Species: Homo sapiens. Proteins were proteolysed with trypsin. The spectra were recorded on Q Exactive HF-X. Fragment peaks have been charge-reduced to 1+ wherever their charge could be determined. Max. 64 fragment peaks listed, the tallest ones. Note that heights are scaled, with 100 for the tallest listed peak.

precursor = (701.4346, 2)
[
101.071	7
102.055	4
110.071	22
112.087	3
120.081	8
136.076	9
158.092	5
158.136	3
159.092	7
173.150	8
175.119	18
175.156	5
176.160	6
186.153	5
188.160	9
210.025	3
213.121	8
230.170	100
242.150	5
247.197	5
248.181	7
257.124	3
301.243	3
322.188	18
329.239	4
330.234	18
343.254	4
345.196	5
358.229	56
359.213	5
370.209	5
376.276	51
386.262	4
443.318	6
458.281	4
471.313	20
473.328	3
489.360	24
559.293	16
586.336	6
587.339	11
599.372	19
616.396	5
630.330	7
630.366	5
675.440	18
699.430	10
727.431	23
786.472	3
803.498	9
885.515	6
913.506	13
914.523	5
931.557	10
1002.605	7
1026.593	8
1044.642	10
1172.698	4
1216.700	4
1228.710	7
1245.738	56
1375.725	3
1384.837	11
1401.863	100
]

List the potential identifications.
1) [TMT6plex]-QIQQWIK[TMT6plex]: very strong

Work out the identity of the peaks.
y1 (376.28); y2 (489.36); y3 (675.44); y4 (803.50); y5 (931.56); y6 (1044.64); b1 (358.23); b2 (471.31); b3 (599.37); b4 (727.43); b5 (913.51); b6 (1026.59); y4-NH3 (786.47); y5-NH3 (914.52); a1 (330.23); a2 (443.32); a5 (885.52); prec (1401.86); int. IQQ (370.21); immonium Q (101.07); immonium W (159.09); whole tag (230.17)

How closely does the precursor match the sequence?
The mass error is +0.1 ppm, as the calculated m/z is 701.4346.

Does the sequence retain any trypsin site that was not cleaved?
Count: 0.

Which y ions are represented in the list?
y1, y2, y3, y4, y5 and y6.